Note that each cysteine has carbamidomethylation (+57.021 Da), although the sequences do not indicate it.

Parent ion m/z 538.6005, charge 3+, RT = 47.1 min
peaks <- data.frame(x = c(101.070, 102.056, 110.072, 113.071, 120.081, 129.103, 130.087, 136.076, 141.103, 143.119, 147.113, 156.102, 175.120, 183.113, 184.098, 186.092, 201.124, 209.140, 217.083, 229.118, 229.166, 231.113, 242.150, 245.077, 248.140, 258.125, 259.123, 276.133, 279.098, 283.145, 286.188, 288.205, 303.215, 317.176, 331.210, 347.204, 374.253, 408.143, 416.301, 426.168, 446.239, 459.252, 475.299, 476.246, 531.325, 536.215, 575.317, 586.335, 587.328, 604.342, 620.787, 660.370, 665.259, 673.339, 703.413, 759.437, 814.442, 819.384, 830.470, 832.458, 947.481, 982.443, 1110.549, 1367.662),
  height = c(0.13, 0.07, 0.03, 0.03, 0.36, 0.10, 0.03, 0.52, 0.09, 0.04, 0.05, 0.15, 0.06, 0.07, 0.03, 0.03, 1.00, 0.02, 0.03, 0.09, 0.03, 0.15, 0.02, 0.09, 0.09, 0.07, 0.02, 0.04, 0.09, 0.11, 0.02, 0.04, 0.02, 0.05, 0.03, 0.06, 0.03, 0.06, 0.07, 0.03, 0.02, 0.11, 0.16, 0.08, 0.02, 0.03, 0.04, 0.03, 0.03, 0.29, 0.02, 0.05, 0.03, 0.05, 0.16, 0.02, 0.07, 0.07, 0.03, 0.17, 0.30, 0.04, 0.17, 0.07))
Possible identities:
* DIQFYDEVETARK, probability 0.99
Modified residues: none; Calculated mass: 1612.7733 Da; Protein match: NAD nucleotidase (nadN, A0AAE6ISJ6); Observed mass: 1612.780 Da
Ion assignments: imm(Q) (101.070); imm(E) (102.056); imm(F) (120.081); y1-H2O (129.103); y1-NH3 (130.087); imm(Y) (136.076); y1 (147.113); a2 (201.124); internal-DE-CO (217.083); b2 (229.118); internal-IQ (242.150); internal-DE (245.077); internal-QF-CO (248.140); internal-QF (276.133); internal-YD (279.098); y2-NH3 (286.188); y2 (303.215); y3 (374.253); internal-YDE (408.143); internal-FYD (426.168); y4 (475.299); y5-H2O (586.335); y5 (604.342); y6 (703.413); y7-H2O (814.442); y7 (832.458); y8 (947.481); y9 (1110.549); y11-H2O (1367.662)
Apparently also in the isolation window: GMDKAVAIAVEDIRK [z=3] - y3 (416.301); y4 (531.325); y5 (660.370); b7 (673.339); y6 (759.437); y7 (830.470)

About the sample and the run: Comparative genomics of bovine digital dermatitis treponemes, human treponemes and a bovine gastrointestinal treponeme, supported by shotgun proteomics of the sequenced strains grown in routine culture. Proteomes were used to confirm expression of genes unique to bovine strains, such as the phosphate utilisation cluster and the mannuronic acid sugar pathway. Recorded for this sample: material: cell pellet. Digestion enzyme: trypsin. Source instrument: Q Exactive.